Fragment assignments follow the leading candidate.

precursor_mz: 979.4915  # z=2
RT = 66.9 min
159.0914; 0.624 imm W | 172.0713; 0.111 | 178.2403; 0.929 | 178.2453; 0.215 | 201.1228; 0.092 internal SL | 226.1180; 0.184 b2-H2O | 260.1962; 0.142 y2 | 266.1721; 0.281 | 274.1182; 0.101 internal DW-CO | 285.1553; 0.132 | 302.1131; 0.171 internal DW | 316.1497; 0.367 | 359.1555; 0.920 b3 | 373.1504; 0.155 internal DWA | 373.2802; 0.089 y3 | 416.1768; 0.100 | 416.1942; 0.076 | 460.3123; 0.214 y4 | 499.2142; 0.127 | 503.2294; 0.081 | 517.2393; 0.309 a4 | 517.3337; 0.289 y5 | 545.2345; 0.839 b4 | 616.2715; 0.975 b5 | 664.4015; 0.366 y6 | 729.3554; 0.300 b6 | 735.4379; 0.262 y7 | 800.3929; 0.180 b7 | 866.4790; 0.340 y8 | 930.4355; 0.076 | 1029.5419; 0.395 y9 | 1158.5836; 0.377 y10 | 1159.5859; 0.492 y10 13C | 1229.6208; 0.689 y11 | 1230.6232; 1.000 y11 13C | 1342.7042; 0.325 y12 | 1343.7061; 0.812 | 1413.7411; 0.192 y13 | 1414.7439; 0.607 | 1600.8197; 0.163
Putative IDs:
1. [Carbamyl]-TVDWALAEYMAFGSLLK (confidence 0.90)
Modified residues: carbamylation on the N-terminus | Bonds covered: 13 of 16 | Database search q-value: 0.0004 | Observed mass: 1956.968 Da

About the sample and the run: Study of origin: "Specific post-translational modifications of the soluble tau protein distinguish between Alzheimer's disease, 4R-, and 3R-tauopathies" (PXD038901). Source species: Homo sapiens. Experimental condition: material: post mortem brain cortex. Proteins were proteolysed with trypsin. Spectra were acquired by HCD fragmentation; the instrument was Orbitrap Fusion Lumos.